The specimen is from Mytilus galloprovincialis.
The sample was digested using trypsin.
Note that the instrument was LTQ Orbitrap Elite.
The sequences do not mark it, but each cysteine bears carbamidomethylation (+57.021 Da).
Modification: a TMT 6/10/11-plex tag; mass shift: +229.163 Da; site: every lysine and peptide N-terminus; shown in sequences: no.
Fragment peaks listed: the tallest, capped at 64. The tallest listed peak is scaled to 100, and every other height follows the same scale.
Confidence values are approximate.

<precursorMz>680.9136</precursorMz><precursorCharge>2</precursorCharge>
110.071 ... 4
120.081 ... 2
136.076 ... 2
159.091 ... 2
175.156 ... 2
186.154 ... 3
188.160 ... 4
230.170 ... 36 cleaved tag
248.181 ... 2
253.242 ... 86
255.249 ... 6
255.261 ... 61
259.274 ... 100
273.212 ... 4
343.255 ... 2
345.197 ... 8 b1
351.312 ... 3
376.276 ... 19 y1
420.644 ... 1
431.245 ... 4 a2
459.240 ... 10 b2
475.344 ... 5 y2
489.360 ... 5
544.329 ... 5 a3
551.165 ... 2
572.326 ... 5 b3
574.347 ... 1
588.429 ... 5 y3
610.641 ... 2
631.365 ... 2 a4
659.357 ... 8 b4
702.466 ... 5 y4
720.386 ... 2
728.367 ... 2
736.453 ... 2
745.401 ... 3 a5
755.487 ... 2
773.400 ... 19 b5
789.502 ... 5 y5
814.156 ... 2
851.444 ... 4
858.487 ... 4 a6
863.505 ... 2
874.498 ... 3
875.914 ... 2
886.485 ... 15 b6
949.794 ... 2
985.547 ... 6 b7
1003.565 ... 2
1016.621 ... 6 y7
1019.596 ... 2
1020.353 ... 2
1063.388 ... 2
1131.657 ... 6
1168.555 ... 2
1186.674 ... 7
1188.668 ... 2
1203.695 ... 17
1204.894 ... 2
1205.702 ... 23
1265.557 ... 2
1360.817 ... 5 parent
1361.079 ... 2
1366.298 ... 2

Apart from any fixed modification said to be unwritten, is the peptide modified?
No.

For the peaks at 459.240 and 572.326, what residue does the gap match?
That is a gap of 113.086, so it matches leucine or isoleucine (L/I) (residue mass 113.084).

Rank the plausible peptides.
DNLSNLVK [near certain]

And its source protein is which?
Uncharacterized protein (MGAL_10B057091, A0A8B6FCV1), residues 44 to 51.